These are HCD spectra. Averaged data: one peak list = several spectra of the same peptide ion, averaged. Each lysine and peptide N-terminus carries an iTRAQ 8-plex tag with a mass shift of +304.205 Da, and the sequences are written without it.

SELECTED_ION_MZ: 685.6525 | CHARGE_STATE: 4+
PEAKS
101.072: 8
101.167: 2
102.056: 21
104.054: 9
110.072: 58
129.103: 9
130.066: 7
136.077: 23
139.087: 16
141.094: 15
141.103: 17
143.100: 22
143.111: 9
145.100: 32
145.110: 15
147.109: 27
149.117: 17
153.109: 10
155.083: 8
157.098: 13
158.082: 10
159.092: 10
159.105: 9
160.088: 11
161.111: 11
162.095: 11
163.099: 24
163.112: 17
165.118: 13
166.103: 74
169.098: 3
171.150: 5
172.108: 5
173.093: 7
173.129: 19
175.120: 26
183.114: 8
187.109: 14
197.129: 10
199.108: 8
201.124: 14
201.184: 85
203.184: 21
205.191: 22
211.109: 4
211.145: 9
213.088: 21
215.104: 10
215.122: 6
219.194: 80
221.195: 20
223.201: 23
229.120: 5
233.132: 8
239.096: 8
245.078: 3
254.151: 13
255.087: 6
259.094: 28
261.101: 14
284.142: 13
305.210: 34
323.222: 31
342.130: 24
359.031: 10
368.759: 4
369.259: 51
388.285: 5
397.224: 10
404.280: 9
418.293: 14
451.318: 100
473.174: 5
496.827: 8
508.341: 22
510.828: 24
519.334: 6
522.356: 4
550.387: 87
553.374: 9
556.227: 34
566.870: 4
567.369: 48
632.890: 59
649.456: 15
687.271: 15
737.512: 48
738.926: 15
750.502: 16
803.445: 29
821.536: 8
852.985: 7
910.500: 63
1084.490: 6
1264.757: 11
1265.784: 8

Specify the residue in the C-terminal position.
The residue is lysine (K).

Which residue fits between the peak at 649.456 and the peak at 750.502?
For a gap of 101.046, the match is threonine (T), with residue mass 101.048.

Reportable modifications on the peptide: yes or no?
None to report.

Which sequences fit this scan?
1. KPWIMPDEVDVATVVK, 0.99

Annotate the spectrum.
[(451.318, "y1"), (550.387, "y2"), (649.456, "y3"), (750.502, "y4"), (821.536, "y5"), (737.512, "b1"), (369.259, "b1++"), (510.828, "b3++"), (567.369, "b4++"), (1264.757, "b5"), (632.890, "b5++"), (738.926, "b7++"), (803.445, "b8++"), (852.985, "b9++"), (910.500, "b10++"), (342.130, "internal PDE"), (397.224, "internal PWI"), (473.174, "internal MPDE"), (556.227, "internal PDEVD"), (102.056, "Imm-E"), (104.054, "Imm-M"), (159.092, "Imm-W"), (305.210, "intact tag")]

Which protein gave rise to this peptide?
Uncharacterized protein YjdI (yjdI, P0AF59), residues 46 to 61.